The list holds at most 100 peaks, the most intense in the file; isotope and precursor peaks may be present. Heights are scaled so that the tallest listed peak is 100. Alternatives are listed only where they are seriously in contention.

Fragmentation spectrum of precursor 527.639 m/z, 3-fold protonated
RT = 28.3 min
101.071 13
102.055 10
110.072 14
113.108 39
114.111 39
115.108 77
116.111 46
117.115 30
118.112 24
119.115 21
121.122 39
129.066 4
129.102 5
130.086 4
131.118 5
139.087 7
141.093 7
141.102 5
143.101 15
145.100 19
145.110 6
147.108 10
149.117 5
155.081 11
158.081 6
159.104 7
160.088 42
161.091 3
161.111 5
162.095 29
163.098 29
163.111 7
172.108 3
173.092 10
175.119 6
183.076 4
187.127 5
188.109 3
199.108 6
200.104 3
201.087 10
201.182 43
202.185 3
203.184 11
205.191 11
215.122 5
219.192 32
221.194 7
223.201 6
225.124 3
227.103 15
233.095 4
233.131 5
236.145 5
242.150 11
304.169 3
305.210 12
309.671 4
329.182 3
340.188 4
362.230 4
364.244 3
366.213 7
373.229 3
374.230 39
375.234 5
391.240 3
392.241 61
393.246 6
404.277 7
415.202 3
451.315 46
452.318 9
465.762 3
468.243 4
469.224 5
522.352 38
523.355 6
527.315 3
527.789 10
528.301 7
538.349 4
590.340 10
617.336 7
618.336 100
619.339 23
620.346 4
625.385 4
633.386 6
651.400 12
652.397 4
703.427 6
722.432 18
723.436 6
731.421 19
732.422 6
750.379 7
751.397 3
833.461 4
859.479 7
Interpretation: [+304.2054]-SPELQAEAK[+304.2054]
Probability correct: 99%
Chemical formula: C55[13C]14H117N17[15N]2O22
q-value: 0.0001
Organism: Homo sapiens
Labelled peaks: 101.071 (imm. Q), 102.055 (imm. E), 113.108 (reporter), 114.111 (reporter), 115.108 (reporter), 116.111 (reporter), 117.115 (reporter), 118.112 (reporter), 119.115 (reporter), 121.122 (reporter), 305.210 (cleaved tag), 340.188 (int PEL), 364.244 (a1), 392.241 (b1), 393.246 (b1 iso1), 451.315 (y1), 452.318 (y1 iso1), 468.243 (int PELQ), 522.352 (y2), 523.355 (y2 iso1), 590.340 (a3), 618.336 (b3), 619.339 (b3 iso1), 620.346 (b3 iso2), 633.386 (y3-H2O), 651.400 (y3), 703.427 (a4), 722.432 (y4), 723.436 (y4 iso1), 731.421 (b4), 732.422 (b4 iso1), 833.461 (y5-NH3), 859.479 (b5)

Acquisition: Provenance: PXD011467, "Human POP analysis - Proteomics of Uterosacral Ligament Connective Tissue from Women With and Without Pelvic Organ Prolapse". Source species: Homo sapiens. Cleavage enzyme: trypsin. The data come from Q Exactive.